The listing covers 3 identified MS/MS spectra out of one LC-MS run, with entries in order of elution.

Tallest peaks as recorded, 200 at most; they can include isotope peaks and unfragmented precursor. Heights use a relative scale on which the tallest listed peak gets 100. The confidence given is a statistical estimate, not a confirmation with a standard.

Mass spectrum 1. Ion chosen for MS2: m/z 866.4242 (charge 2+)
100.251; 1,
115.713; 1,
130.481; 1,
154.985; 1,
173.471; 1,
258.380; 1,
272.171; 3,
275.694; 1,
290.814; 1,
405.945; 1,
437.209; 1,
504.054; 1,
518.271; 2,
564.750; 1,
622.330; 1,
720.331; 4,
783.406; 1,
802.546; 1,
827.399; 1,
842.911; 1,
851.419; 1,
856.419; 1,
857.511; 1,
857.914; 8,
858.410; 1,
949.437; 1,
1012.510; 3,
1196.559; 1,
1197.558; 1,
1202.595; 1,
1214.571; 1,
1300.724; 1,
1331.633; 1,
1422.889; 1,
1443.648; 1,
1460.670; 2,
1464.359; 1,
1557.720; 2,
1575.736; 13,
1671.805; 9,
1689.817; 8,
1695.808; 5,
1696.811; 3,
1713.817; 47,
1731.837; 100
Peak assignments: 272.17 y2, 783.41 y6, 1012.51 y9, 1214.57 y11, 518.27 b4, 720.33 b6, 949.44 b9, 1202.60 b11, 1331.63 b12, 1460.67 b13, 1557.72 b14, 1196.56 y11-H2O, 1443.65 b13-NH3, 857.91 p-NH3^2, 1731.84 p, 858.41 p-NH3^2+i, 1197.56 y11-H2O+i
Shortlist:
- VRFDSDAASPREEPR: highly likely

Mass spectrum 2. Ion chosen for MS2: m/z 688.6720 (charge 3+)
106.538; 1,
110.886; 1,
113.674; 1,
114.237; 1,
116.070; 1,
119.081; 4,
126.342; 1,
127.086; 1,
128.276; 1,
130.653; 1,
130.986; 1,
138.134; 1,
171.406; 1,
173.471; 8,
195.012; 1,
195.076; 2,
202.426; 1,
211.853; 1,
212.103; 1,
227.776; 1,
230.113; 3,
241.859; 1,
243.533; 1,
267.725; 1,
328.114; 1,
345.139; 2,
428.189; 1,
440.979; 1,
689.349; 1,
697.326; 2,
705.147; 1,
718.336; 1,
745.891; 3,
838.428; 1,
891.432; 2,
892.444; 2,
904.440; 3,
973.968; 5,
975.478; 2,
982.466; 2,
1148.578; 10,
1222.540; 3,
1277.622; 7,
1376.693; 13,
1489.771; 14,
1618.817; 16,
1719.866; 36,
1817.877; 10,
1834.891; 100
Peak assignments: 891.43 y8, 1148.58 y10, 1277.62 y11, 1376.69 y12, 1489.77 y13, 1618.82 y14, 1719.87 y15, 1834.89 y16, 230.11 b2, 345.14 b3, 1817.88 y16-NH3, 212.10 b2-H2O, 328.11 b3-NH3
Shortlist:
- TQDTELVETRPAGDRTFQ: highly likely

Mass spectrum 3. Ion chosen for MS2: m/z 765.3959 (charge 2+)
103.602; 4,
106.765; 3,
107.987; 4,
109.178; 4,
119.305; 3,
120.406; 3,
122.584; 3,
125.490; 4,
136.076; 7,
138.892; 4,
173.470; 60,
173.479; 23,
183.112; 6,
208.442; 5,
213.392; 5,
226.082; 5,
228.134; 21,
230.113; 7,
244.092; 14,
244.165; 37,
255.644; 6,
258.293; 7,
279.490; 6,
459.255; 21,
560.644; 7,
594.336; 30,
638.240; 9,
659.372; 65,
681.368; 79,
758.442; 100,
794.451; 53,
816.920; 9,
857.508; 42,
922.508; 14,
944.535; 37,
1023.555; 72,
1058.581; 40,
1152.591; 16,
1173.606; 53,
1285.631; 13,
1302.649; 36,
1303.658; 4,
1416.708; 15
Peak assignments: 244.17 y2, 459.26 y4, 659.37 y6, 758.44 y7, 857.51 y8, 944.54 y9, 1058.58 y10, 1173.61 y11, 1302.65 y12, 1416.71 y13, 228.13 b2, 1285.63 y12-NH3, 226.08 int(NE-H2O), 244.09 int(NE), 1303.66 y12+i
Shortlist:
- INEDNSVVSLSQPK: almost certain

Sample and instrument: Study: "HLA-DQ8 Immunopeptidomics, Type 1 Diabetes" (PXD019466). Organism of origin: Homo sapiens. Sample details: material: B lymphoblastoid cells (EBV-transformed), HLA-DQ8 immunopurified peptides; extract: anti-HLA-DQ immunoaffinity, acid elution. Protease treatment was omitted before the peptides were measured. Acquisition instrument: Orbitrap Fusion.